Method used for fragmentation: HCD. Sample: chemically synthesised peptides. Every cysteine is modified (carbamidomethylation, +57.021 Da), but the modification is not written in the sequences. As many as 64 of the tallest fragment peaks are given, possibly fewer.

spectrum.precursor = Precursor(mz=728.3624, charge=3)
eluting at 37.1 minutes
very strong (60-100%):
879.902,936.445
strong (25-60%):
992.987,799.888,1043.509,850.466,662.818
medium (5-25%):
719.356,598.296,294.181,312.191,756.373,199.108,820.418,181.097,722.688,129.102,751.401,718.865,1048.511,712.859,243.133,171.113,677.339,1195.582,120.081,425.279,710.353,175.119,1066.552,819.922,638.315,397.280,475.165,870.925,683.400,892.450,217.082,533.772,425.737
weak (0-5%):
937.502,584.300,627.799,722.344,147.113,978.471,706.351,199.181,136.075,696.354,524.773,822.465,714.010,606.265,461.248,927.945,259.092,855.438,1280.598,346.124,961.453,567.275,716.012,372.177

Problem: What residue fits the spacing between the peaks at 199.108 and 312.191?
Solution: The spacing comes out at 113.083. That corresponds to leucine or isoleucine (L/I), residue mass 113.084.

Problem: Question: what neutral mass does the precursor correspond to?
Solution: The value is 2182.065 Da, the product of (m/z − 1.00728) and 3.

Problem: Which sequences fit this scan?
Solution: PTLLCSSAVGSWSYSQQRR
Reliability: near certain

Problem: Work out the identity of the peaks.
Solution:
175.119	y1
627.799	y10^2+
677.339	y11^2+
712.859	y12^2+
756.373	y13^2+
799.888	y14^2+
879.902	y15^2+
936.445	y16^2+
992.987	y17^2+
1043.509	y18^2+
199.108	b2
312.191	b3
425.279	b4
181.097	b2-H2O
294.181	b3-H2O
171.113	a2
397.280	a4
722.688	precursor-NH3^3+
136.075	immonium Y

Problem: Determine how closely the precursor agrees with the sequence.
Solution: Since the calculated m/z is 728.3603, the error works out to +2.9 ppm.

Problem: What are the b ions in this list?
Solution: b2, b3 and b4.

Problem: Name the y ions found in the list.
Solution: y1, y10, y11, y12, y13, y14, y15, y16, y17 and y18.

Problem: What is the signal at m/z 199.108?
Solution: m/z: 199.108 | Ion: b2 | Description: the first 2 residues (PT), charge 1+